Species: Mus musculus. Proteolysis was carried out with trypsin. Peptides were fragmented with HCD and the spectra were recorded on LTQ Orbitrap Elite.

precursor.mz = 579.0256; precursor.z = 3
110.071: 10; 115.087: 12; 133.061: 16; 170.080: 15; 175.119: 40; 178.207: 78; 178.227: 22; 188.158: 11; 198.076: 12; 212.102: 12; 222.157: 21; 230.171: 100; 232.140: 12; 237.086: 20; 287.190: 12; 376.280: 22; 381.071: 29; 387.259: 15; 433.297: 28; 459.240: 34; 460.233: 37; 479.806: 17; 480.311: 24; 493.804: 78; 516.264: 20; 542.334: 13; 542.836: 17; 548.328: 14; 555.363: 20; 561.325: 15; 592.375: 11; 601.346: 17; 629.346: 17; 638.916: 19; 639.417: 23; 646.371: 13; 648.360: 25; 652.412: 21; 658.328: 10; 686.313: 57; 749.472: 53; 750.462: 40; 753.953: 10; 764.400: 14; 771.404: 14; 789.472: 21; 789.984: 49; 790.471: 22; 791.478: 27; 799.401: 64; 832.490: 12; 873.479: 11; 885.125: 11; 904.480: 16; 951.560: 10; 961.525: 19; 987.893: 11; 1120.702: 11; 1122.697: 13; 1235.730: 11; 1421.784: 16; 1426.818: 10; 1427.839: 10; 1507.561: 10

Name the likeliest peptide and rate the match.
- [+229.1629]-GGDGIK[+229.1629]PPPIIGR: very high

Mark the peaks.
intact tag (230.171); b6^2 (493.804); y7 (749.472); y1 (175.119); b3 (459.240); y10^2 isotope (639.417); y6 (652.412); b4 (516.264); y5 (555.363); y10^2 (638.916); b5 (629.346); b7^2 isotope (542.836); b7^2 (542.334); b1 (287.190); y2 (232.140)